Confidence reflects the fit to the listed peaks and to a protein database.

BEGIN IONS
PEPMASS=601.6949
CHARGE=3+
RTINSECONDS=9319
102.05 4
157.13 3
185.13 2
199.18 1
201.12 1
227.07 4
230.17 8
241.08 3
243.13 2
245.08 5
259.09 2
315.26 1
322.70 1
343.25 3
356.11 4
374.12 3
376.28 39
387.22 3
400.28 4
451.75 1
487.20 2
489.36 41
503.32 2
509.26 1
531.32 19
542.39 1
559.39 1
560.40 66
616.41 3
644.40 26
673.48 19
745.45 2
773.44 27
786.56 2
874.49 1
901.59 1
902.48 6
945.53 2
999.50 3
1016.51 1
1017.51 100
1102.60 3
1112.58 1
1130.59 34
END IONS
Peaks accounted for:
102.05 → Imm-E
157.13 → int. IA-28
185.13 → int. IA
227.07 → int. ED-18
230.17 → whole tag
241.08 → int. EE-18
243.13 → int. LE
245.08 → int. ED
259.09 → int. EE
315.26 → a1
343.25 → b1
356.11 → int. EED-18
374.12 → int. EED
376.28 → y1
400.28 → b2
487.20 → int. LEED
489.36 → y2
503.32 → a3
531.32 → b3
542.39 → y3-18
560.40 → y3
616.41 → a4
644.40 → b4
673.48 → y4
745.45 → a5
773.44 → b5
786.56 → y5
874.49 → a6
901.59 → y6
902.48 → b6
999.50 → b7-18
1017.51 → b7
1102.60 → a8
1112.58 → b8-18
1130.59 → b8
Proposed sequence: (tmt)-LGMLEEDLIALK(tmt) [99%]
Chemical formula: C76[13C]8H145N15[15N]2O23S | Calculated monoisotopic mass: 1802.0629 Da | Intensity explained: 97% | Protein match: 3-hydroxyisobutyryl-CoA hydrolase (HIBCH, A0ABI7ZCK7) | Protein positions: 222-233 | Taxon: Felis catus | Order taken from the database: none

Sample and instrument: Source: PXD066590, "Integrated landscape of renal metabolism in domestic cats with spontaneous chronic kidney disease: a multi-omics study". The sample was taken from Felis catus. Sample conditions: material: kidney medulla. Digestion enzyme: trypsin. Instrument: Orbitrap Fusion Lumos.